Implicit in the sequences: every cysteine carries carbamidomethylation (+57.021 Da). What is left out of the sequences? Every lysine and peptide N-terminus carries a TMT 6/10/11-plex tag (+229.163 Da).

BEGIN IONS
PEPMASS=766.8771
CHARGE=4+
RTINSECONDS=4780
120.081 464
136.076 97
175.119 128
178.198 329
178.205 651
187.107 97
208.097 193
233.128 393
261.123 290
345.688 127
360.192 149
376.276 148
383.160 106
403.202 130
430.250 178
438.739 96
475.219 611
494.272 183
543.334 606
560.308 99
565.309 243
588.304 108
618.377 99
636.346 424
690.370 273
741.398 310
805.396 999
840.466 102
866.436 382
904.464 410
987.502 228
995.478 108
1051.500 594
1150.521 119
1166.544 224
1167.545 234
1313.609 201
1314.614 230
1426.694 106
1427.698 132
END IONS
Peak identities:
120.081 → F immonium
136.076 → Y immonium
175.119 → y1
233.128 → internal PY-CO
261.123 → internal PY
360.192 → internal PYV
430.250 → b2
475.219 → internal LM[Oxidation]DV
494.272 → y4
543.334 → b3
565.309 → y5
588.304 → internal PYVDI
636.346 → y6
690.370 → b4
741.398 → b5-CH4SO
805.396 → b5
840.466 → b6-CH4SO
866.436 → y8
904.464 → b6
987.502 → b7-CH4SO
995.478 → y9
1051.500 → b7
1166.544 → y11
1167.545 → y11 isotope
1313.609 → y12
1314.614 → y12 isotope
1426.694 → y13
1427.698 → y13 isotope
Peptide call: EALM[Oxidation]DVM[Oxidation]PYVDILFGNETEAATFAR (near certain)
Mods: oxidation on M4 and oxidation on M7
Molecular formula: C133[13C]4H211N30[15N]O44S2
Error: +0.7 ppm
Matched intensity: 79%
Backbone bonds with an ion: 15 of 24
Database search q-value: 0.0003
From protein: Adenosine kinase (Adk, P55264)
Taxon: Mus musculus
Order not shown by the fragments: E1-A2, P8-I12, G15-N16, T18-E19, T22-A24

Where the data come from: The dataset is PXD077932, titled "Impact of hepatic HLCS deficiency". Sample origin: Mus musculus. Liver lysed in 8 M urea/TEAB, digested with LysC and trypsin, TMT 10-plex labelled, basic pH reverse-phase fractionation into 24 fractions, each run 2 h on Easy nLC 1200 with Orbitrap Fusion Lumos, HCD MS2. Sample conditions: run type: fraction series; material: liver; genotype: Hlcs floxed; time: 24 h fasted; tmt mix: eGFP-injected control and iCre-injected Hlcs liver knockout; fraction: 3. Protein cleavage by trypsin. Fragment spectra were generated by HCD and measured on Orbitrap Fusion Lumos.